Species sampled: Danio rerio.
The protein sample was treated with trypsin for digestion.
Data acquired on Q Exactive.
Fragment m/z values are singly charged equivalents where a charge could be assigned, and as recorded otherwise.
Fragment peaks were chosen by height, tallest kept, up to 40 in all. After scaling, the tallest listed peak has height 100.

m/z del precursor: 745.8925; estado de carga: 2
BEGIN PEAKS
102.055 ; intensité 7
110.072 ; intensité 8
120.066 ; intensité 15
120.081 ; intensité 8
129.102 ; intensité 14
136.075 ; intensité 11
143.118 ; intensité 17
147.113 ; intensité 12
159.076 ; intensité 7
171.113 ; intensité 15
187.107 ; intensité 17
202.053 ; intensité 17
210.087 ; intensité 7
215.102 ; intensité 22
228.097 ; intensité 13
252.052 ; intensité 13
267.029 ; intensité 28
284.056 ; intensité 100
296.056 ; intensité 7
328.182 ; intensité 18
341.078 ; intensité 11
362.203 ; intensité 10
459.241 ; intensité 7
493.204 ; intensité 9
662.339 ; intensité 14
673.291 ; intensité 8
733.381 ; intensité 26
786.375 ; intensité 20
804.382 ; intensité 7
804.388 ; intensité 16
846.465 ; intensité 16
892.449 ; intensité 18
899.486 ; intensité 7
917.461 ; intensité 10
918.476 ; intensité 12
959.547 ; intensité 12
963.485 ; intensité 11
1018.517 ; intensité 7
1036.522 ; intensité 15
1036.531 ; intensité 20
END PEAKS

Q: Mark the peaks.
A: 129.102 is y1-H2O, 147.113 is y1, 159.076 is b2, 228.097 is b3-H2O, 362.203 is y3, 662.339 is y6, 733.381 is y7, 846.465 is y8, 959.547 is y9

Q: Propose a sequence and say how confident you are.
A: ASSASQLIASNVTNK
ID confidence: very high, 99%
Alternatives: -